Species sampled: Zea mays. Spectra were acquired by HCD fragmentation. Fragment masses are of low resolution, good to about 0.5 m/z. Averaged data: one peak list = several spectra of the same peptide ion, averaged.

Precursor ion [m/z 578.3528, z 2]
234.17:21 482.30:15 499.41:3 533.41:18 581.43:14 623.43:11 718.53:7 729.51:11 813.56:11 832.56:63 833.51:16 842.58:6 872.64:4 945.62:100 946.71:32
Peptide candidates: {"PLIDLALSVSK": "90%"}
Modified residues: none; Formula: C53H94N12O16; Calculated mass: 1154.6911 Da
Explained peaks:
234.17,y2
533.41,y5
623.43,b6
718.53,b7-H2O
832.56,y8
833.51,y8 isotope
945.62,y9
946.71,y9 isotope